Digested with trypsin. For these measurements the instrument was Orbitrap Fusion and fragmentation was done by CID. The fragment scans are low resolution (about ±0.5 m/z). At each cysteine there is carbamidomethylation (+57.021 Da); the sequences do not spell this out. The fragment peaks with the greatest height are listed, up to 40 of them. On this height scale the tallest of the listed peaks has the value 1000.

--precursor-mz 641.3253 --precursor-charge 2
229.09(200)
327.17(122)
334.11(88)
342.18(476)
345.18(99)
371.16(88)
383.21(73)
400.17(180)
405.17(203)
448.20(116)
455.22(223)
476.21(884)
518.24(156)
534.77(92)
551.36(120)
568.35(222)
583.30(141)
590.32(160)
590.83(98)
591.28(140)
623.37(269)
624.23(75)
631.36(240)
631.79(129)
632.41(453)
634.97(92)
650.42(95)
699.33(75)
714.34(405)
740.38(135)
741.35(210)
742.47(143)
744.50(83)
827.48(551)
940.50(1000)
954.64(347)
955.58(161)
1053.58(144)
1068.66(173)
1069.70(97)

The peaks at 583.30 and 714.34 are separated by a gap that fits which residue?
The separation is 131.04, consistent with methionine (M) at residue mass 131.04.

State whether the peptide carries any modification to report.
Modifications to report: none.

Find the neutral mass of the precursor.
The value is 1280.636 Da, the product of (m/z − 1.00728) and 2.

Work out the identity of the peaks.
229.09  b(2)
342.18  b(3)
455.22  b(4)
551.36  b(5)-NH3
568.35  b(5)
583.30  y(5)
632.41  precursor-H2O++
699.33  b(6)
714.34  y(6)
827.48  y(7)
940.50  y(8)
1053.58  y(9)

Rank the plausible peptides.
NNILLMTDGYK
Estimated confidence: 0.95

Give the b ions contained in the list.
b2, b3, b4, b5 and b6.

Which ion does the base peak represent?
That's y(8) at m/z 940.50, in other words the last 8 residues (LLMTDGYK), charge 1+.